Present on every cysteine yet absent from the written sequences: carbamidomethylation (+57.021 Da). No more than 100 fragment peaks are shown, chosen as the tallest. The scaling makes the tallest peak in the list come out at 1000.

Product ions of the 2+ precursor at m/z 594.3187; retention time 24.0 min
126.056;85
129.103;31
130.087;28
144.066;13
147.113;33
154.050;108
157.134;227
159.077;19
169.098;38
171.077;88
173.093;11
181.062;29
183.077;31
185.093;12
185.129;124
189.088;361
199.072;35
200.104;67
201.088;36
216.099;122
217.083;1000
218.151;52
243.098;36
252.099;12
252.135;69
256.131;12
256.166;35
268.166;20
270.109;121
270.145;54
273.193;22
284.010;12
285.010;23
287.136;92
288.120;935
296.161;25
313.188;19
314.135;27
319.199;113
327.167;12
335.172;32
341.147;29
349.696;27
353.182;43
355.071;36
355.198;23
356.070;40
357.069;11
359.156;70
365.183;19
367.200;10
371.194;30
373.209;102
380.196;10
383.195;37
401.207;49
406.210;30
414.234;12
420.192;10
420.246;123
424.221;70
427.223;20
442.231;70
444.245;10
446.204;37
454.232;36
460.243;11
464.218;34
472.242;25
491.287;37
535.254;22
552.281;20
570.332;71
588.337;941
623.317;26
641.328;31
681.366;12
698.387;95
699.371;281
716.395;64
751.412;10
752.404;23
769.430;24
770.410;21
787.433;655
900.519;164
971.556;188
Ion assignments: y_1-H2O 129.103; y_1-NH3 130.087; y_1 147.113; internal AI-CO 157.134; internal PA 169.098; internal AT 173.093; internal AI 185.129; a_2 189.088; b_2-H2O 199.072; internal AQ 200.104; internal Q[Deamidated]A 201.088; b_2 217.083; y_2 218.151; internal PAT-H2O 252.135; internal AIA 256.166; b_3-H2O 270.109; internal PAT 270.145; b_3 288.120; internal IAQ 313.188; y_3 319.199; y_7-H2O²⁺ 349.696; internal PATT 371.194; a_4 373.209; b_4-H2O 383.195; b_4 401.207; y_4 420.246; internal PATTA 442.231; a_5 444.245; b_5-H2O 454.232; b_5 472.242; y_5 491.287; y_6-H2O 570.332; y_6 588.337; y_7-H2O 698.387; y_7-NH3 699.371; y_7 716.395; y_8-H2O 769.430; y_8-NH3 770.410; y_8 787.433; y_9 900.519; y_10 971.556
Sequences that fit: {"SQ[Deamidated]AIAQPATTAK": "high"}
Calculated monoisotopic mass: 1186.6194 Da
Precursor error: +2.9 ppm
Intensity explained: 81%
Bonds covered: 10 of 11
Protein's organism: Homo sapiens
Neutral mass: 1186.623 Da
Order not shown by the fragments: S1-Q2

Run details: Sampled organism(s): Homo sapiens. Digestion was done with trypsin. Peptides were fragmented with HCD.